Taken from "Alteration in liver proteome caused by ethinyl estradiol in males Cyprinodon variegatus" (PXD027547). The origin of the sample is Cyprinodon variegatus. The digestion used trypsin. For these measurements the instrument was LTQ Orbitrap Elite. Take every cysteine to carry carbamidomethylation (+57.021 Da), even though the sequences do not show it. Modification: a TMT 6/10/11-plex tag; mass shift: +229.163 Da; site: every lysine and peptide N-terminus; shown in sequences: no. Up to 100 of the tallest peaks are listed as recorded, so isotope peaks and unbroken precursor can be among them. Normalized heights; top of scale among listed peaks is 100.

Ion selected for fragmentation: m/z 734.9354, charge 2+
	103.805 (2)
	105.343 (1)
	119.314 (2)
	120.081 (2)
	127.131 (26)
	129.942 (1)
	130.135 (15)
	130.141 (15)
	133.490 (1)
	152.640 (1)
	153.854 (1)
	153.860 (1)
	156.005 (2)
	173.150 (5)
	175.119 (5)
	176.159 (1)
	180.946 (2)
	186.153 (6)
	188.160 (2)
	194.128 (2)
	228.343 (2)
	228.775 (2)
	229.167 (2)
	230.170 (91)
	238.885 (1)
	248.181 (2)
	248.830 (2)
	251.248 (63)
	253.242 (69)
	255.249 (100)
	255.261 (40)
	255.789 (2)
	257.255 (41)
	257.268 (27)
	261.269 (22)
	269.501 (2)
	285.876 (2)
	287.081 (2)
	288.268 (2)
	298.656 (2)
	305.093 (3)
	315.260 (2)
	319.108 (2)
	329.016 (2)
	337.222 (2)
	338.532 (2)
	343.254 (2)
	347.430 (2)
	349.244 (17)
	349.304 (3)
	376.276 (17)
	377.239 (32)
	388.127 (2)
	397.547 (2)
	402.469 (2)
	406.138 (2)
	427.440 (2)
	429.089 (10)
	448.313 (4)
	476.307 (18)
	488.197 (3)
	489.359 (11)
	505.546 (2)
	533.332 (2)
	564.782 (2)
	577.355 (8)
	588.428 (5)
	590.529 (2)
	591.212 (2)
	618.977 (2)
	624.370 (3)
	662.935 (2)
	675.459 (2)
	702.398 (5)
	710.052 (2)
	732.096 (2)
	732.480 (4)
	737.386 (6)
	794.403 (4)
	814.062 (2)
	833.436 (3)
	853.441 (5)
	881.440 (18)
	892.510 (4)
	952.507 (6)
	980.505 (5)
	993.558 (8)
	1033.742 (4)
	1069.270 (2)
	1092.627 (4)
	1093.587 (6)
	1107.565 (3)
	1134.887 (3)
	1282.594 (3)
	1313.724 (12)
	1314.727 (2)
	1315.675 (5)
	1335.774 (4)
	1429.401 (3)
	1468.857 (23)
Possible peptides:
- FVTCGSVIK [0.99]
Modifications: only the fixed ones; Calculated monoisotopic mass: 1467.8525 Da; Matched intensity: 41%; Observed mass: 1467.856 Da; Order not shown by the fragments: none
Fragment matches:
230.170: whole tag
377.239: b1
127.131: reporter ion
1468.857: p
881.440: b6
476.307: b2
349.244: a1
376.276: y1
130.141: reporter ion
130.135: reporter ion
489.359: y2
577.355: b3
993.558: y7
737.386: b4
952.507: a7
1093.587: b8
853.441: a6
588.428: y3
980.505: b7
1092.627: y8
448.313: a2
794.403: b5
892.510: y6
732.480: y5
305.093: int CGS
120.081: imm(F)
406.138: int TCGS
319.108: int TCG
675.459: y4
287.081: int CGS-18